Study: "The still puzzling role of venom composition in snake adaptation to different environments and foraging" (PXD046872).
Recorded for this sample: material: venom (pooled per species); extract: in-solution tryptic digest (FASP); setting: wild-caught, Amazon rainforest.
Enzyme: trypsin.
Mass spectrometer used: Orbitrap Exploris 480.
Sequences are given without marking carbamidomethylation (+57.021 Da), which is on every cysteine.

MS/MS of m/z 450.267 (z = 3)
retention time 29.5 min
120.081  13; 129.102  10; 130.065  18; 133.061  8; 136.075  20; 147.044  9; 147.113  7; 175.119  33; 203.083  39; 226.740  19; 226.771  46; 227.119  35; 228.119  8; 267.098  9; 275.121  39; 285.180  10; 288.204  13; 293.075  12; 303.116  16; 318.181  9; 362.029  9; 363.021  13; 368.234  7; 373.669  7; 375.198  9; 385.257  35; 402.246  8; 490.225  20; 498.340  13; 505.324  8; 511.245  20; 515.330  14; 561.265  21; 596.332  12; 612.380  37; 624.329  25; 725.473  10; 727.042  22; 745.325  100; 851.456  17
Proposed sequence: RPPCILNIPLR
Certainty: almost certain, 99%
Modifications: only the fixed ones
Calculated mass: 1347.7809 Da
Bond coverage: 7 of 10
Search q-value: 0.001
Observed mass: 1347.779 Da
Order not fixed by the main ion series: R1-C4
Ions assigned:
y1	175.119
y2	288.204
y3-NH3	368.234
y3	385.257
y4	498.340
b4	511.245
a5	596.332
y5	612.380
b5	624.329
y6	725.473
b7	851.456